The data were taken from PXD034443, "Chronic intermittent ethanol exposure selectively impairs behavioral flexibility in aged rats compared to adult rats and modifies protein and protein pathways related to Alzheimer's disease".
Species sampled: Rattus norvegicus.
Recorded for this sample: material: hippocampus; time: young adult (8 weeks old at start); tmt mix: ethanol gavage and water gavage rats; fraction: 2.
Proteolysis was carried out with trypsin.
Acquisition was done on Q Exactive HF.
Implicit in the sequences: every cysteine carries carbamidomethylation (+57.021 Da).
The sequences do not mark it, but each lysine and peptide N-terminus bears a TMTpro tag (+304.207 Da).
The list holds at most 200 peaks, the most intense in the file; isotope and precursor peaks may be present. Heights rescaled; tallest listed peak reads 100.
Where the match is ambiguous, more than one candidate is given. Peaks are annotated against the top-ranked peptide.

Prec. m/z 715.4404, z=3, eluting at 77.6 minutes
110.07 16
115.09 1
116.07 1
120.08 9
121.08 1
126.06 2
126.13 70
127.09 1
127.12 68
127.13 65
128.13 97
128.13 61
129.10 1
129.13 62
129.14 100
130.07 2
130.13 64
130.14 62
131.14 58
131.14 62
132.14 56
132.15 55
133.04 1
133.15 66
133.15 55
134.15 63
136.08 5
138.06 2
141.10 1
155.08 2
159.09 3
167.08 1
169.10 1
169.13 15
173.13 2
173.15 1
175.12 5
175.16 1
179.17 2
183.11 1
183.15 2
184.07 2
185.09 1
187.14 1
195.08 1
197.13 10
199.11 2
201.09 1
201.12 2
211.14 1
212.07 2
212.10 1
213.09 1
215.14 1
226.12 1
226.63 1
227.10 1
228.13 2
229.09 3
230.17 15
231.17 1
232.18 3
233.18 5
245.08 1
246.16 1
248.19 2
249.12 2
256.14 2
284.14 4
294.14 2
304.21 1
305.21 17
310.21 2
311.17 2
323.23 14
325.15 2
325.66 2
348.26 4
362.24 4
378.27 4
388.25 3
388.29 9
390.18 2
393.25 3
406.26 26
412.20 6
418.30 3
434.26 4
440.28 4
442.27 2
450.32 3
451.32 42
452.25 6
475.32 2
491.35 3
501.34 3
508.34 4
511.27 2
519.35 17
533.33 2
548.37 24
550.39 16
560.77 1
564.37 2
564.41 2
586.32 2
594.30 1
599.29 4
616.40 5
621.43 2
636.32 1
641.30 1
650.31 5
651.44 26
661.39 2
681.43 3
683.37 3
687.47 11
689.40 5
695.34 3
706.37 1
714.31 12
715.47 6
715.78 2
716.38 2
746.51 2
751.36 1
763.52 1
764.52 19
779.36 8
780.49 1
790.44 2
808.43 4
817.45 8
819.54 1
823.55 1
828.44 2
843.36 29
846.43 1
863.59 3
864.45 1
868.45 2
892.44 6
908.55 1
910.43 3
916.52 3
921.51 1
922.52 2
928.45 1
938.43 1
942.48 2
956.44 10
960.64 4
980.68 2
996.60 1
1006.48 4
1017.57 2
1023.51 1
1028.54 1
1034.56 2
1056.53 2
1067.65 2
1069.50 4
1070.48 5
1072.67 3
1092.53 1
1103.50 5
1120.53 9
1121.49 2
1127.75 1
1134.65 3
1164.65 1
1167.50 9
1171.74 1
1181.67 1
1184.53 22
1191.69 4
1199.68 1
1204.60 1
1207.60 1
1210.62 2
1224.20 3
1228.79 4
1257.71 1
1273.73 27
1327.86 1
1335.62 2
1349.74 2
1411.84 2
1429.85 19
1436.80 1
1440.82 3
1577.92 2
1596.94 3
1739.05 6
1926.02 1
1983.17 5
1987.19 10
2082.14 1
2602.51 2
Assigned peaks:
451.32,y1 +K
548.37,y2 +P
980.68,y3 +K
1127.75,y4 +F
564.37,y4++
1228.79,y5 +T
1327.86,y6 +V
1739.05,y9 +PWQ
406.26,b1 +T
689.40,b3 +PW
817.45,b4 +Q
916.52,b5 +V
1017.57,b6 +T
1164.65,b7 +F
1596.94,b8 +K
378.27,a1
475.32,a2
661.39,a3
412.20,internal PWQ
511.27,internal PWQV
681.43,internal TFK
780.49,internal VTFK
120.08,immonium F
159.09,immonium W
305.21,tag ion
126.13,tag reporter
127.12,tag reporter
127.13,tag reporter
128.13,tag reporter
128.13,tag reporter
129.13,tag reporter
129.14,tag reporter
130.13,tag reporter
130.14,tag reporter
131.14,tag reporter
131.14,tag reporter
132.14,tag reporter
132.15,tag reporter
133.15,tag reporter
133.15,tag reporter
134.15,tag reporter
121.08,immonium F isotope
Interpretation: TPWQVTFKPK
Estimated probability: 0.99
Modifications: only the fixed ones
Chemical formula: C84[13C]21H165N17[15N]6O23
Calculated monoisotopic mass: 2143.2975 Da
Precursor error: +0.9 ppm
Matched intensity: 67%
Bonds covered: 8 of 9
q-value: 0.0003
Residues the ladder does not order: P2-W3